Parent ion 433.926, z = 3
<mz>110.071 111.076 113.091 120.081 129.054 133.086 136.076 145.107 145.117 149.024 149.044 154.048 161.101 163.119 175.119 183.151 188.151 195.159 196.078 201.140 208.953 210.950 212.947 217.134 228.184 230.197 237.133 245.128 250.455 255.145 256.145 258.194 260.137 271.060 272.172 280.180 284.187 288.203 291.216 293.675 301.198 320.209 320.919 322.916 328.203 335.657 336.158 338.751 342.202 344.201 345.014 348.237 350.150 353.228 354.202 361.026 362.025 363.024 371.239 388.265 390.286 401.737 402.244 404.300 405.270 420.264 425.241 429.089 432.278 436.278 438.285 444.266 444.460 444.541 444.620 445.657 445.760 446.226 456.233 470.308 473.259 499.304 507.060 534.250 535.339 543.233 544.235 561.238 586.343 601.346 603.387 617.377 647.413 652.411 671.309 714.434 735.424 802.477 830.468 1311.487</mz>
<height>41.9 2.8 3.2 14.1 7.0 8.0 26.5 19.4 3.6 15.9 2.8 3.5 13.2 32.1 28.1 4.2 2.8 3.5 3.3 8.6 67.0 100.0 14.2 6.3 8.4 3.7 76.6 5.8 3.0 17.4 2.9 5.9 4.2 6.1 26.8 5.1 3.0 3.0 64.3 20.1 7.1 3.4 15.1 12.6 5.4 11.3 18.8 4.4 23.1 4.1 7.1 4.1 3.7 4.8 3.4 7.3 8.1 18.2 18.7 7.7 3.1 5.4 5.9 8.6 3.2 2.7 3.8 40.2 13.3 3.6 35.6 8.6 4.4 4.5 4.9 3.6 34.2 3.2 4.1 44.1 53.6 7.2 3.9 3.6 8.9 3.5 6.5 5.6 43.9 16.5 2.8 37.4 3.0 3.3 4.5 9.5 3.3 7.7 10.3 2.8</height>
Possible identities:
1. [iTRAQ4plex]-RGDLPFVVPR	near certain
Mods: an iTRAQ 4-plex tag on the N-terminus | Calculated monoisotopic mass: 1298.7581 Da | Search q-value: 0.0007 | From protein: Myosin-9 (MYH9, P35579) | Location: 1923-1932 | Residues whose order the peaks leave open: R1-D3
Interpreted peaks: 120.08 [Imm-F]; 145.11 [intact tag]; 175.12 [y(1)]; 237.13 [b(3)^2]; 255.15 [y(2)-NH3]; 256.15 [y(2)-NH3+i]; 272.17 [y(2)]; 293.68 [b(4)^2]; 342.20 [b(5)^2]; 344.20 [internal PFV]; 353.23 [y(3)-H2O]; 371.24 [y(3)]; 456.23 [b(3)-NH3]; 470.31 [y(4)]; 473.26 [b(3)]; 586.34 [b(4)]; 617.38 [y(5)]; 714.43 [y(6)]; 802.48 [a(6)]; 830.47 [b(6)]

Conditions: The sample was obtained from Homo sapiens. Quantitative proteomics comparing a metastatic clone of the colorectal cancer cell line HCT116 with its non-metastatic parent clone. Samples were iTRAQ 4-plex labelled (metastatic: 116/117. Sample details: strain: HCT116; material: cells; health: colorectal cancer; itraq mix: metastatic clone (116, 117) vs non-metastatic parent clone (114, 115). The enzyme used for digestion was trypsin. Which instrument? LTQ Orbitrap Velos.